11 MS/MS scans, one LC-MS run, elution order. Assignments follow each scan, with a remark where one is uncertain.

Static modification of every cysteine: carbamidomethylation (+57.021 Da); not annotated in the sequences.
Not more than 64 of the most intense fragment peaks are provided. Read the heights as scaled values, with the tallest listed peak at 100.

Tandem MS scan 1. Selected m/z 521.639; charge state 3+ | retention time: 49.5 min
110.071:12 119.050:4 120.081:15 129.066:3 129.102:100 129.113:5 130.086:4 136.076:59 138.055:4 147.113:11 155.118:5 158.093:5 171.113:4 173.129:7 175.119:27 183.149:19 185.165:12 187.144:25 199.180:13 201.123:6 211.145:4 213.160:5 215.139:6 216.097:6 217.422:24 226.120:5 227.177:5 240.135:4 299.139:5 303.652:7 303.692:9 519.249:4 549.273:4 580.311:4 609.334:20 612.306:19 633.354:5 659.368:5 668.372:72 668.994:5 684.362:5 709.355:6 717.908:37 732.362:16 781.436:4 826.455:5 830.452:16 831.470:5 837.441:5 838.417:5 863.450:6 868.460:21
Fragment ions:
175.119	y1 +R
609.334	y5
837.441	y7 +LD
668.372	y12(2+)
717.908	y13(2+) +V
158.093	y1-17
659.368	y12-18(2+)
211.145	b2-17
129.113	Imm-R
136.076	Imm-Y
Suggested sequence: KVAGTLRLDLASYR (90%)

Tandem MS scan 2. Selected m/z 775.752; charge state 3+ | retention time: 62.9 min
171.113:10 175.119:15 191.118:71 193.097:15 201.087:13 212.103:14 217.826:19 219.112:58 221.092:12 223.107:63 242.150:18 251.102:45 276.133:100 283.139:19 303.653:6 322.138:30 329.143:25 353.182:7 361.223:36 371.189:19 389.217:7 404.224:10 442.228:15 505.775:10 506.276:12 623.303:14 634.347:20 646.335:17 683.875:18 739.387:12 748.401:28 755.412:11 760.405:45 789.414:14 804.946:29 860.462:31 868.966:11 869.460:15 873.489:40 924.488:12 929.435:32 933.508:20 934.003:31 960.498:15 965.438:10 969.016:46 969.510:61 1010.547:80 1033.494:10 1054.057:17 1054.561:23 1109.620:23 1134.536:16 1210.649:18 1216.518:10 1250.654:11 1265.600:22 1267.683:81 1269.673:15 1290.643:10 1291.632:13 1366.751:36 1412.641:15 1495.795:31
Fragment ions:
175.119	y1 +R
404.224	y3 +TQ
760.405	y6 +NNK
873.489	y7 +I
1010.547	y8 +H
505.775	y8(2+)
1109.620	y9 +V
1210.649	y10 +T
1267.683	y11 +G
634.347	y11(2+)
1366.751	y12 +V
683.875	y12(2+)
1495.795	y13 +E
748.401	y13(2+)
804.946	y14(2+) +L
868.966	y15(2+) +Q
969.016	y17(2+) +AE
1054.057	y19(2+) +GI
219.112	b2 +AF
276.133	b3 +G
389.217	b4 +I
1250.654	y11-17
739.387	y13-18(2+)
860.462	y15-17(2+)
924.488	y16-18(2+)
960.498	y17-17(2+)
191.118	a2
361.223	a4
171.113	internal GI
201.087	internal AE
242.150	internal QL
329.143	internal AEQ
353.182	internal EQL-18
371.189	internal EQL
442.228	internal IAEQ
506.276	y8(2+)+i
969.510	y17(2+)+i
1054.561	y19(2+)+i
Suggested sequence: AFGIAEQLEVGTVHINNKTQR (99%)

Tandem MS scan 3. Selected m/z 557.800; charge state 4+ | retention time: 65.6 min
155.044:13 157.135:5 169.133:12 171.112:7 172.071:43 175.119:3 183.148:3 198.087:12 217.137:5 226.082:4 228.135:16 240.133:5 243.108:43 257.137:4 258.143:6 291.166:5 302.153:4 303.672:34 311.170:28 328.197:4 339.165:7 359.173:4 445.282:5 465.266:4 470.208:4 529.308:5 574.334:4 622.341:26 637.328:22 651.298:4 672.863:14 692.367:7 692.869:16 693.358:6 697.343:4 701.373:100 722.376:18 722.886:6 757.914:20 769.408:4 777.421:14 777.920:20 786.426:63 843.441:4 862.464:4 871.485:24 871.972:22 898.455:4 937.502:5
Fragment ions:
445.282	y4
574.334	y5 +E
529.308	y9(2+)
622.341	y11(2+) +GE
672.863	y12(2+) +T
701.373	y13(2+) +G
757.914	y14(2+) +I
786.426	y15(2+) +G
871.485	y17(2+) +GI
172.071	b2 +GN
243.108	b3 +A
328.197	y6-18(2+)
692.367	y13-18(2+)
777.421	y15-18(2+)
777.920	y15-17(2+)
862.464	y17-18(2+)
155.044	b2-17
226.082	b3-17
339.165	b4-17
470.208	b5-17
171.112	internal GI
228.135	internal GIG
302.153	internal LMG
359.173	internal MGIG
Suggested sequence: GNALMGIGIGTGEERVVEAARK (99%)

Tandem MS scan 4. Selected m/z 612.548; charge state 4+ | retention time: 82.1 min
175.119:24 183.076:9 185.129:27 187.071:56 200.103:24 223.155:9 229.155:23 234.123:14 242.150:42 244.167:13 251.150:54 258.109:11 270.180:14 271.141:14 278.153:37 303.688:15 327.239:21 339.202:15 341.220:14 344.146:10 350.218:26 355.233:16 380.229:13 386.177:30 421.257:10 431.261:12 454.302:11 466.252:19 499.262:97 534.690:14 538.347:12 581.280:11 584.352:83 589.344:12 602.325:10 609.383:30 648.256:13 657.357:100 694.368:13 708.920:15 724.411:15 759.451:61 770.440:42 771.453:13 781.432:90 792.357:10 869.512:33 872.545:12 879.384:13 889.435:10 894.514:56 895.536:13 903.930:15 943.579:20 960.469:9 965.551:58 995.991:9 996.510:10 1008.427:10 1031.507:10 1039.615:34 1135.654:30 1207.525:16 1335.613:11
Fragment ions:
278.153	y2 +MK
792.357	y7
879.384	y8 +S
1008.427	y9 +E
1207.525	y11 +AQ
1335.613	y12 +K
903.930	y16(2+)
960.469	y17(2+) +L
995.991	y18(2+) +A
1031.507	y19(2+) +A
187.071	b2 +DA
258.109	b3 +A
Suggested sequence: DAAQAALDDLKKAQESGNLDDMK (90%)
Likely also present: LHVAPALGLALGDAHILR/3 at m/z 613.03, with y1 175.119, b2 251.150, b3 350.218, b4 421.257, y4 538.347, b6 589.344, y5 609.383, y6 724.411, b8 759.451, y7 781.432, y8 894.514, y9 965.551, y11 1135.654

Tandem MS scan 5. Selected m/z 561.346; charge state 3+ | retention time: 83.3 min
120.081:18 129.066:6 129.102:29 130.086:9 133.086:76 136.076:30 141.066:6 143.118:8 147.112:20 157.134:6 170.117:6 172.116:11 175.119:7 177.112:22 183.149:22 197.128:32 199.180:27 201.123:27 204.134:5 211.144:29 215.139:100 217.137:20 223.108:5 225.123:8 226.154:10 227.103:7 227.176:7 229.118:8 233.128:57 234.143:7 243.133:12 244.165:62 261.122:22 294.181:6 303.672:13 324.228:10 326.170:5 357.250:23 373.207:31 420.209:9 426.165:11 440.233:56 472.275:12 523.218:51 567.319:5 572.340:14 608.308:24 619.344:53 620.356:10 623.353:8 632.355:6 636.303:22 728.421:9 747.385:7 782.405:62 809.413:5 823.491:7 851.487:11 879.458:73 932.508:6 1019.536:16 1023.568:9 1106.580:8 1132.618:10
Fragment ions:
147.112	y1 +K
234.143	y2 +S
420.209	y4 +GE
632.355	y6 +LV
747.385	y7 +D
932.508	y9 +GK
1019.536	y10 +S
1132.618	y11 +L
623.353	y12(2+) +I
728.421	y14(2+) +PL
227.176	b2 +LI
324.228	b3 +P
129.102	y1-18
130.086	y1-17
199.180	a2
Suggested sequence: LIPLILSGKDLVGESK (90%)
Likely also present: ELPYFDLPK/2 at m/z 561.30, with b2 243.133, y2 244.165, y3 357.250, y4 472.275, y5 619.344, y6 782.405, y7 879.458

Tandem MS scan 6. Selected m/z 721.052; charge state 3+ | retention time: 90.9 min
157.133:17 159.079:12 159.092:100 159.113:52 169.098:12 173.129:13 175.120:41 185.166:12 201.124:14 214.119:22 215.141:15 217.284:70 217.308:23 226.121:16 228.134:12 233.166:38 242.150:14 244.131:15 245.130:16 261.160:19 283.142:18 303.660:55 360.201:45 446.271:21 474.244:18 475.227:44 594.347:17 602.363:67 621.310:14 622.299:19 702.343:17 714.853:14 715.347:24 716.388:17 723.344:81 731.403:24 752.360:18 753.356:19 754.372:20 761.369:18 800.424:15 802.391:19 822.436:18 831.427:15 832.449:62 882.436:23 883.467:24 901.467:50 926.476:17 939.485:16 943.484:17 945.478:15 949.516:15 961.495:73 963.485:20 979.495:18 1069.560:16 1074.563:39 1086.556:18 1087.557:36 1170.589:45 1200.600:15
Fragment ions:
446.271	y4
602.363	y6 +GV
731.403	y7 +E
832.449	y8 +T
961.495	y9 +E
1074.563	y10 +L
214.119	b3 +AAA
800.424	b8
901.467	b9 +T
1087.557	b10 +W
943.484	y9-18
883.467	b9-18
1069.560	b10-18
159.092	Imm-W
Suggested sequence: AAAIDKMVTWLETEGVGNKK (90%)

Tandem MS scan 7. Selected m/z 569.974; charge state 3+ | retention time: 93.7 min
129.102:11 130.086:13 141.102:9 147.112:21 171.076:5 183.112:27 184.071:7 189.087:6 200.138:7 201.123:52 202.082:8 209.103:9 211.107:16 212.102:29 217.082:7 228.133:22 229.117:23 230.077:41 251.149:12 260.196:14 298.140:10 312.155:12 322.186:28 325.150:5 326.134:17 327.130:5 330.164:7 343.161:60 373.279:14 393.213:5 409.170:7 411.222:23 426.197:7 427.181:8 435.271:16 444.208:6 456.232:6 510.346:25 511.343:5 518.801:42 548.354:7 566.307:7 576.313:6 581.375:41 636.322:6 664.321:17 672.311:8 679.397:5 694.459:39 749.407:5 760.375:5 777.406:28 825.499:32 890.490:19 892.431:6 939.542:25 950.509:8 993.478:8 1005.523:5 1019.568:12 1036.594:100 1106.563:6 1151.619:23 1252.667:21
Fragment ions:
147.112	y1 +K
260.196	y2 +L
373.279	y3 +L
581.375	y5 +AH
694.459	y6 +L
825.499	y7 +M
939.542	y8 +N
1036.594	y9 +P
518.801	y9(2+)
1151.619	y10 +D
576.313	y10(2+)
1252.667	y11 +T
228.133	b2 +IN
343.161	b3 +D
672.311	b6 +LTD
129.102	y1-18
130.086	y1-17
1019.568	y9-17
211.107	b2-17
325.150	b3-18
326.134	b3-17
200.138	a2
189.087	internal TD-28
201.123	internal DL-28
202.082	internal ND-28
209.103	internal AH
212.102	internal PN
217.082	internal TD
229.117	internal DL
230.077	internal ND
251.149	internal HL
312.155	internal DLT-18
322.186	internal LAH
327.130	internal DPN
330.164	internal DLT
435.271	internal LAHL
444.208	internal NDLT
664.321	internal PNMLAH
Suggested sequence: INDLTDPNMLAHLLK (99%)

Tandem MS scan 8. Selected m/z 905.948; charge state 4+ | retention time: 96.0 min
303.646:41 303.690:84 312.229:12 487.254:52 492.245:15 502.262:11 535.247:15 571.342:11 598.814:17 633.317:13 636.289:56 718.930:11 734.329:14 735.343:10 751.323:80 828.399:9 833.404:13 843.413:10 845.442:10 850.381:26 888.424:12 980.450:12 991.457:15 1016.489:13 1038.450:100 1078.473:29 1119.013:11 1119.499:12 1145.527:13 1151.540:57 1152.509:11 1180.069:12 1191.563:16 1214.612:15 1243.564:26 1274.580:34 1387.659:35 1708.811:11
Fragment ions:
535.247	y5
636.289	y6 +T
751.323	y7 +D
850.381	y8 +V
1038.450	y10 +MG
1151.540	y11 +L
492.245	b4
828.399	b16(2+)
502.262	internal EKPF
Suggested sequence: TFKDYGTGSGKDVIADEKPFSILLMGVDTGSSER (60%) or something else (40%)

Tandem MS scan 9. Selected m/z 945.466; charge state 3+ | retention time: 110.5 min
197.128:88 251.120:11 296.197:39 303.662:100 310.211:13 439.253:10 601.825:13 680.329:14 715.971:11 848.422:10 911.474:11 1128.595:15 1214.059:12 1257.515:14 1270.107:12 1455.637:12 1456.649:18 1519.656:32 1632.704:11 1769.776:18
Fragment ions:
680.329	y6
1257.515	y11
1519.656	y13 +YV
1769.776	y15 +HI
1270.107	y23(2+)
197.128	b2 +VP
296.197	b3 +V
601.825	b12(2+)
911.474	b17(2+)
310.211	internal PVI
439.253	internal PVIE
Suggested sequence: VPVIETGVGNVHIYVDEFADLDM(ox)ASK (90%)

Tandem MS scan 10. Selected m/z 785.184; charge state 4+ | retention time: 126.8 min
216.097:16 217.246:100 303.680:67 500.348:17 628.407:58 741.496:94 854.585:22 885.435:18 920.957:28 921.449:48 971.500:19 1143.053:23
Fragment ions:
500.348	y4
628.407	y5 +Q
741.496	y6 +L
854.585	y7 +I
885.435	b16(2+)
920.957	b17(2+) +A
216.097	internal NT
Suggested sequence: TFTREDVIEINTHGGVAVTNEILQLVLR (60%) or something else (40%)

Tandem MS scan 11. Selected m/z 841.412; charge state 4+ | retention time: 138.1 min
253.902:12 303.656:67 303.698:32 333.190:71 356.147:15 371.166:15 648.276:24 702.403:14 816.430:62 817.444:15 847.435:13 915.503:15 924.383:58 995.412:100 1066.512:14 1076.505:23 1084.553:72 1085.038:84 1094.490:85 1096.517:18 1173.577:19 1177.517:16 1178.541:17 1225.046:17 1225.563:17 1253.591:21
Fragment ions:
333.190	y2 +WK
702.403	y5 +QQI
816.430	y6 +N
915.503	y7 +V
1173.577	y9 +EE
1084.553	y17(2+)
648.276	b5
924.383	b7 +FE
995.412	b8 +A
1094.490	b9 +V
1177.517	b10-18
371.166	internal NQQ
Suggested sequence: FDFTHFEAVTPEELRQIEEEVNQQIWK (90%)

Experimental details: The sample material stems from Streptococcus mutans serotype C. Conditions of this sample: material: cytoplasmic membrane; medium: Terleckyj defined medium; genotype: wild type. Cleavage enzyme: trypsin. The mass spectrometer was Q Exactive HF.